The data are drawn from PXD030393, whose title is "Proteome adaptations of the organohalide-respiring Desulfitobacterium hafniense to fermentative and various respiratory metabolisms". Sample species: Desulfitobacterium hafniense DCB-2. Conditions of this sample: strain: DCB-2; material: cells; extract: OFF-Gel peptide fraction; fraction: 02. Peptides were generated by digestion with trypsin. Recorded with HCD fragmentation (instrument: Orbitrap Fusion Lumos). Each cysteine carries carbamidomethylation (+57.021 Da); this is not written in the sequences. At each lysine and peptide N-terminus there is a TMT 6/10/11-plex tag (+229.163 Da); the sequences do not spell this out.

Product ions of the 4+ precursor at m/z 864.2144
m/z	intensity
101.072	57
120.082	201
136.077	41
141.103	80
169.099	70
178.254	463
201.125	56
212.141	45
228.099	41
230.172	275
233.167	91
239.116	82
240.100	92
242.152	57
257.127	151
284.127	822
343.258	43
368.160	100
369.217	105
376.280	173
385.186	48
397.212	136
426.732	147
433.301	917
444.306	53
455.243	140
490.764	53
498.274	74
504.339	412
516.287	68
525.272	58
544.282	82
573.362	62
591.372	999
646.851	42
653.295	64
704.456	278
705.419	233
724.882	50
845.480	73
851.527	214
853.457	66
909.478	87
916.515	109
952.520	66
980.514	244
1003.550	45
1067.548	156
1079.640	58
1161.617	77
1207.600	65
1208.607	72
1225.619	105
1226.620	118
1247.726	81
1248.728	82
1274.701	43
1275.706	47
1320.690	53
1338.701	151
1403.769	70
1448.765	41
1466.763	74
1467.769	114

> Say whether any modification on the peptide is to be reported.
Yes. To be listed: oxidation on M5.

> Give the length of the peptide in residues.
Residues: 29.

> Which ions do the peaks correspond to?
immonium Q = 101.072, immonium F = 120.082, internal-AP-CO = 141.103, internal-AP = 169.099, internal-IS = 201.125, cleaved tag = 230.172, internal-LQ = 242.152, internal-QQ = 257.127, internal-PAD = 284.127, b1 = 343.258, y1 = 376.280, internal-QQQ = 385.186, internal-PADL = 397.212, y2 = 433.301, b2 = 444.306, internal-LQQQ = 498.274, y3 = 504.339, internal-PADLF = 544.282, b3-H2O = 573.362, b3 = 591.372, y5 = 704.456, b4 = 705.419, b6-CH4SO = 845.480, y6 = 851.527, b6 = 909.478, b7-CH4SO = 916.515, a7 = 952.520, b7 = 980.514, b8-CH4SO = 1003.550, b8 = 1067.548, y8 = 1079.640, b10-CH4SO = 1161.617, b10-H2O = 1207.600, b10-H2O iso1 = 1208.607, b10 = 1225.619, b10 iso1 = 1226.620, y10 = 1247.726, y10 iso1 = 1248.728, b11-CH4SO = 1274.701, b11-CH4SO iso1 = 1275.706, b11-H2O = 1320.690, b11 = 1338.701, b12-H2O = 1448.765, b12 = 1466.763, b12 iso1 = 1467.769

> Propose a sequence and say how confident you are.
LTFNM(+15.99)GASGTLQQQIENGAPADLFISAGK
Match confidence: firm, 99%
Alternative assignments: none

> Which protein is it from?
Molybdenum ABC transporter, periplasmic molybdate-binding protein (Dhaf_4560, B8FWR3), residues 79 to 107.

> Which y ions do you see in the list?
y1, y2, y3, y5, y6, y8 and y10.

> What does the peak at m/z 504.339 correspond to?
Ion y3 is the peak at m/z 504.339: the last 3 residues (AGK), charge 1+.